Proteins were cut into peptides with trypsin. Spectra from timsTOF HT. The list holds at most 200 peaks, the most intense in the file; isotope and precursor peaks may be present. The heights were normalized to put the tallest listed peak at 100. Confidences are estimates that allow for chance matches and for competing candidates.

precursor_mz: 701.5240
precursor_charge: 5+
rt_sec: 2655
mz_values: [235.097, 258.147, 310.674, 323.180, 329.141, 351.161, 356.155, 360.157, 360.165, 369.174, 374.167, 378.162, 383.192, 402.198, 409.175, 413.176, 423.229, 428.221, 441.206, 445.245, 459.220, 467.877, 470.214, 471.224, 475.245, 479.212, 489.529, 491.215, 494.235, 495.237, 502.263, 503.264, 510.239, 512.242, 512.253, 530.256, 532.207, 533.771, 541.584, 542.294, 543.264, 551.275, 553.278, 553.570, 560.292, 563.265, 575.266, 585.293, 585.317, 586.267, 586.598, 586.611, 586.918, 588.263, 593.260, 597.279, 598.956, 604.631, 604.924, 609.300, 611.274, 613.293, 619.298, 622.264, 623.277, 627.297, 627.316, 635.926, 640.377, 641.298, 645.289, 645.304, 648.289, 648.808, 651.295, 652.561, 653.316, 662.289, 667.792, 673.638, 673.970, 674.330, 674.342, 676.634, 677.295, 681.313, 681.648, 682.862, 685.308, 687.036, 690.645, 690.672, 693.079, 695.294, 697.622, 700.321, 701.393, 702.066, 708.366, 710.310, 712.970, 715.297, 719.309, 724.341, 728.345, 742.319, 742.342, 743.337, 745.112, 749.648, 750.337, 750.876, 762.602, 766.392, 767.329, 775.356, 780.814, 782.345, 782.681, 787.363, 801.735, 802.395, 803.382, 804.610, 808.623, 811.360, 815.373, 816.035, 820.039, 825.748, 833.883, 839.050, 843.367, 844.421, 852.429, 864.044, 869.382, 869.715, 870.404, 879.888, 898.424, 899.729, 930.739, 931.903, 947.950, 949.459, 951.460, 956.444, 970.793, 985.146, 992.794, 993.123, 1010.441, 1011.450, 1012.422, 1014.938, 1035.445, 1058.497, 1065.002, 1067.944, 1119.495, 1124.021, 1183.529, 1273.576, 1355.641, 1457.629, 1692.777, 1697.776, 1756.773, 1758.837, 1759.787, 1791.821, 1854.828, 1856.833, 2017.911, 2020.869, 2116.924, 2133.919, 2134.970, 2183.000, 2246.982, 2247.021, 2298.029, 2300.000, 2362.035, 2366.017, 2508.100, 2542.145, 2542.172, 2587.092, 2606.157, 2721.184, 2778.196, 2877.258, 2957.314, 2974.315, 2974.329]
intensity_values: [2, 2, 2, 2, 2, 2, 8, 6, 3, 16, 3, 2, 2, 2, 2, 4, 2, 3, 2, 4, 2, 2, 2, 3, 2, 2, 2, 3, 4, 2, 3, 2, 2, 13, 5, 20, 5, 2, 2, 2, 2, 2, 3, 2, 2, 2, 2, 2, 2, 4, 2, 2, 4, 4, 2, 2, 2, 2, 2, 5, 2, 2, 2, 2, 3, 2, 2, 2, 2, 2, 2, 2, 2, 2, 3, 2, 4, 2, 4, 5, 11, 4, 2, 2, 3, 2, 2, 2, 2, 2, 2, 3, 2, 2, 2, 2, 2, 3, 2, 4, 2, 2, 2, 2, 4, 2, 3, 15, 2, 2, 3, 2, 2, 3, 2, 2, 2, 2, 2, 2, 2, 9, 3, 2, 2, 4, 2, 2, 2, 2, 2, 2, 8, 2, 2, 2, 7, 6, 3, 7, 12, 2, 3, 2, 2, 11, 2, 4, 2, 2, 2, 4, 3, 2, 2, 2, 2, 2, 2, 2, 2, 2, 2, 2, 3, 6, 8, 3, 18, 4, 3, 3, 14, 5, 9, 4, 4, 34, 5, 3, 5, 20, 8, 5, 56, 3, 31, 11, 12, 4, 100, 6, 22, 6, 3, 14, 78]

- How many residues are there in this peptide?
  33 residues.

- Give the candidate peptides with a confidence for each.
  GVTGSGAPVGDPFDIDYVAHEM[Oxidation]GHQ[Deamidated]FGANHTFR, 0.95

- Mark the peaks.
  258.147 is b_3; 360.157 is internal DPF; 369.174 is internal PVGD; 402.198 is b_5; 423.229 is y_3; 441.206 is b_6-H2O; 459.220 is b_6; 491.215 is internal FDID; 502.263 is a_7; 503.264 is a_7 M+1; 512.242 is b_7-H2O; 530.256 is b_7; 543.264 is y_4-NH3; 560.292 is y_4; 586.267 is y_15³⁺; 586.598 is y_15³⁺ M+1; 588.263 is internal PFDID; 609.300 is b_8-H2O; 613.293 is internal PVGDPF; 627.297 is b_8; 673.638 is y_17³⁺; 673.970 is y_17³⁺ M+1; 674.330 is y_5; 708.366 is b_9-H2O; 710.310 is y_12²⁺; 728.345 is y_6-NH3; 802.395 is y_7; 811.360 is y_14-CH4SO²⁺; 843.367 is y_14²⁺; 869.382 is y_22³⁺; 869.715 is y_22³⁺ M+1; 898.424 is b_11; 949.459 is y_8; 1124.021 is y_19²⁺; 1756.773 is y_15; 1791.821 is y_16-CH4SO; 2116.924 is y_18-NH3; 2133.919 is y_18; 2183.000 is y_19-CH4SO; 2247.021 is y_19; 2298.029 is y_20-CH4SO; 2362.035 is y_20; 2542.145 is y_22-CH4SO; 2606.157 is y_22; 2721.184 is y_23; 2778.196 is y_24; 2877.258 is y_25; 2957.314 is y_26-NH3; 2974.315 is y_26

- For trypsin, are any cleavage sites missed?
  No missed sites.

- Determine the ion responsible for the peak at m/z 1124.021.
  The m/z 1124.021 peak is y_19²⁺, meaning the last 19 residues (IDYVAHEMGHQFGANHTFR), charge 2+.

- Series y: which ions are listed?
  y3, y4, y5, y7, y8, y12, y14, y15, y17, y18, y19, y20, y22, y23, y24, y25 and y26.

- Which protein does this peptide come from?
  T9SS C-terminal target domain-containing protein (D1632_16740, A0A3M7L8S5), residues 317 to 349.